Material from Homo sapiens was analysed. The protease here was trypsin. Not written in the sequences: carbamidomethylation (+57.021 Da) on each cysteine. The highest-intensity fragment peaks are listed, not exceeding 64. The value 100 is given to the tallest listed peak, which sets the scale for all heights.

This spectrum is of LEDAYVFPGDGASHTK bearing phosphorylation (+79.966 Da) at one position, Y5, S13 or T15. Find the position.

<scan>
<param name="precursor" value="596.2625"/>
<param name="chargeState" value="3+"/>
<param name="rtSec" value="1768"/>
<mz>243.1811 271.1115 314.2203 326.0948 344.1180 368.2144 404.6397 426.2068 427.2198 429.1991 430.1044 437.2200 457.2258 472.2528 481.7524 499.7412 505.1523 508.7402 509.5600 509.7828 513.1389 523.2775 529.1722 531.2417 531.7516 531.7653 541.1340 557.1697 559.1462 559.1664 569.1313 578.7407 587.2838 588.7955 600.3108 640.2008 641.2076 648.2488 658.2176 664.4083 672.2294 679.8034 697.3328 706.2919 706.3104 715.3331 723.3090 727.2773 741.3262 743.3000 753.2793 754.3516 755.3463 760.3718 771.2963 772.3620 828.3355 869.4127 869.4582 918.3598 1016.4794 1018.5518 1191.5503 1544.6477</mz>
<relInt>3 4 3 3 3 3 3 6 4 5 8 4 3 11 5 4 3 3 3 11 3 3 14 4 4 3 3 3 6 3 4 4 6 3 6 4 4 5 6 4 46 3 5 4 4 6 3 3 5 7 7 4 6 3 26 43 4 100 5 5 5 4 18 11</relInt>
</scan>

It sits on Y5: LEDAY[Phospho]VFPGDGASHTK. There is a fit between b5 at 672.2294, y8 at 772.3620 and y9 at 869.4127 and Y5, and none between b5 at 672.2294, y8 at 772.3620 and y9 at 869.4127 and S13. The ion evidence from b5 at 672.2294, y8 at 772.3620 and y9 at 869.4127 matches a modified Y5 and not a modification on T15.

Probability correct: 99%
Annotated peaks:
472.2528 y4
600.3108 y6
715.3331 y7
772.3620 y8
869.4127 y9
1016.4794 y10
508.7402 y10 2+
1544.6477 y14
429.1991 b4
672.2294 b5
771.2963 b6
918.3598 b7
697.3328 y7-H2O
754.3516 y8-H2O
426.2068 y9-H2O 2+
499.7412 y10-H2O 2+
706.3104 y13-H2O 2+
828.3355 y15-H2O 2+
753.2793 b6-H2O
743.3000 a6
430.1044 int(DAY[Phospho])
529.1722 int(DAY[Phospho]V)
559.1462 int(EDAY[Phospho])